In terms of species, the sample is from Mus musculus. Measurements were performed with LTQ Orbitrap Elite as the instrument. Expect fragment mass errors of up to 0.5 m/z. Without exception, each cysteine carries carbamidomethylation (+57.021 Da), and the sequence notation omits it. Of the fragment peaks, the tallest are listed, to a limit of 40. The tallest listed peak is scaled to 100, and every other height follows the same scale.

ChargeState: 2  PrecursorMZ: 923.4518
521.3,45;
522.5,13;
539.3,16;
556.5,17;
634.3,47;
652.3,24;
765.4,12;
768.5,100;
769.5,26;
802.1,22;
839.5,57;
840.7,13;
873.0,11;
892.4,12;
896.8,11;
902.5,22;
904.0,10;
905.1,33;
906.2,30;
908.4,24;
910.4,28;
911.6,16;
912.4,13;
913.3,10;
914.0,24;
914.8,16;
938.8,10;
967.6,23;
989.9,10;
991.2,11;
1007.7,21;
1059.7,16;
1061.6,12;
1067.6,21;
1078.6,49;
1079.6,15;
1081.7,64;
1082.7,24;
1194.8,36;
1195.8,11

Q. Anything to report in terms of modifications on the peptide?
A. Yes, it is modified: ammonia loss on the N-terminus.

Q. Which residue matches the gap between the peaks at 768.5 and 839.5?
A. The step is 71.0; alanine (A) has residue mass 71.0 and matches it.

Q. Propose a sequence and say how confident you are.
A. [Ammonia-loss]-QYYTLLNQAPDMLHR [firm, 99%]

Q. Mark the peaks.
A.
b4-18: 521.3
b4-18 isotope: 522.5
b4: 539.3
y4: 556.5
b5-18: 634.3
b5: 652.3
b6: 765.4
y6: 768.5
y6 isotope: 769.5
y7: 839.5
y7 isotope: 840.7
y8: 967.6
b8: 1007.7
b9-17: 1061.6
b9: 1078.6
b9 isotope: 1079.6
y9: 1081.7
y9 isotope: 1082.7
y10: 1194.8
y10 isotope: 1195.8